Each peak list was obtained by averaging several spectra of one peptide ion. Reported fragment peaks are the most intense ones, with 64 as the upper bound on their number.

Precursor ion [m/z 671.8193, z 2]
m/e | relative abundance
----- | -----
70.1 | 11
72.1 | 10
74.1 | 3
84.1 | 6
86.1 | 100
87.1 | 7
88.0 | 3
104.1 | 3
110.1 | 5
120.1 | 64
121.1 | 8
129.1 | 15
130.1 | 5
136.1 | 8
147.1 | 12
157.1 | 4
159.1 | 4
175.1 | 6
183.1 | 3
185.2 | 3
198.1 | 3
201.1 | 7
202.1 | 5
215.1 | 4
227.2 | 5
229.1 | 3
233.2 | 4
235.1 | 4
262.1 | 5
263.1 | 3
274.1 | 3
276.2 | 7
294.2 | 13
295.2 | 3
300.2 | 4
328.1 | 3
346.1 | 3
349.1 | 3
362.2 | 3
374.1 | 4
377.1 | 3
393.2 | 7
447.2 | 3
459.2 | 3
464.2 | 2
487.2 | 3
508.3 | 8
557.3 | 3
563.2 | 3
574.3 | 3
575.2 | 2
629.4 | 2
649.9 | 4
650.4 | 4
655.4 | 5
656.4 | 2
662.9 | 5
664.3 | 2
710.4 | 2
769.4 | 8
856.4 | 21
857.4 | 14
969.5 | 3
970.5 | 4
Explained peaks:
| m/z | ion |
|---|---|
| 72.1 | imm V |
| 84.1 | a1 |
| 86.1 | imm L/I |
| 120.1 | imm F |
| 129.1 | y1-H2O |
| 147.1 | y1 |
| 227.2 | b2 |
| 276.2 | y2-H2O |
| 294.2 | y2 |
| 346.1 | a3 |
| 374.1 | b3 |
| 393.2 | y3 |
| 459.2 | a4 |
| 487.2 | b4 |
| 508.3 | y4 |
| 557.3 | b5-NH3 |
| 574.3 | b5 |
| 655.4 | y5 |
| 656.4 | y5 M+1 |
| 662.9 | precursor-H2O²⁺ |
| 769.4 | y6 |
| 856.4 | y7 |
| 857.4 | y7 M+1 |
| 969.5 | y8 |
Assignment: Q(pyro)DFLSNFDVFK
Estimated confidence: confident, 99%
Alternative assignments: none close
Modifications: cyclisation to pyroglutamate on Q1
Molecular formula: C64H87N13O19
Calculated monoisotopic mass: 1341.6241 Da
Stretches of unproven order: Q1-D2

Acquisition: Species of origin: Rattus norvegicus. Method used for fragmentation: CID. The fragment scans are low resolution (about ±0.5 m/z).